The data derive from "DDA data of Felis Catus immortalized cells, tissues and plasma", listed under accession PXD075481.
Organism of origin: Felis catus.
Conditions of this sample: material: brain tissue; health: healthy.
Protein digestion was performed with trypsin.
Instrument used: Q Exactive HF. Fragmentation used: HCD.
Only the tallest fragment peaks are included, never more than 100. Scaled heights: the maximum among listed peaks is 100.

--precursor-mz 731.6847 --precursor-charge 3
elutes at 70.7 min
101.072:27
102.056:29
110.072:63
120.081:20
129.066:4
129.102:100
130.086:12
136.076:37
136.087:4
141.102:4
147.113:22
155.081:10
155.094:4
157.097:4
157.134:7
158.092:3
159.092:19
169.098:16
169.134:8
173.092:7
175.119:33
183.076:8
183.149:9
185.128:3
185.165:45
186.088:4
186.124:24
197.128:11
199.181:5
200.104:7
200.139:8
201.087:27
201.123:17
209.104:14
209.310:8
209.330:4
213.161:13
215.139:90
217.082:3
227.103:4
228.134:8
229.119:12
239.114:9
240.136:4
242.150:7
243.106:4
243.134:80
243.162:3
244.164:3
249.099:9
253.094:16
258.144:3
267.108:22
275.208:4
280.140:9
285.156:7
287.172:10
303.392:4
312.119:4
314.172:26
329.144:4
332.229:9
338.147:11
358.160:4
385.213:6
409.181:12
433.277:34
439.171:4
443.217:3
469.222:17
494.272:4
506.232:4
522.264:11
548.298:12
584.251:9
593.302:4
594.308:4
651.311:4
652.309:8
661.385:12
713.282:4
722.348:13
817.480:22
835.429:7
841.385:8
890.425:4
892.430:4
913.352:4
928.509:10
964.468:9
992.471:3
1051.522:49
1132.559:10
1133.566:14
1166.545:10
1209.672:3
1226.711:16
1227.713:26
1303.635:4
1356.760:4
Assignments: immonium H = 110.072, y(8) = 1051.522, a(2) = 185.165, immonium Y = 136.076, y(1) = 175.119, immonium E = 102.056, immonium Q = 101.072, immonium W = 159.092, y(3) = 469.222, b(2) = 213.161, y(9) = 1166.545, y(4) = 584.251, y(6) = 841.385, y(10)++ = 652.309, y(5) = 713.282, QAE internal = 329.144, WHD internal = 439.171, b(7) = 890.425, y(10) = 1303.635, y(1)-NH3 = 158.092
Proposed peptides: {"LVQAEYWHDPIKEDMYR": 0.99}
Calculated monoisotopic mass: 2192.0361 Da | Precursor error: -1.7 ppm | Bond coverage: 9 of 16 | Source protein: Palmitoyl-protein thioesterase 1 (PPT1, A0ABI8AIZ6) | Position in protein: 180-196 | Measured neutral mass: 2192.032 Da
Apparently also in the isolation window: LEAELAAHEPAIQGVLDTGKK, 3+, precursor 730.74. Ions: y(1) = 147.113, b(2) = 243.134, y(2) = 275.208, b(3) = 314.172, y(3) = 332.229, y(4) = 433.277, y(6) = 661.385, y(8) = 817.480, b(8) = 835.429, b(9) = 964.468, b(11) = 1132.559, y(12) = 1226.711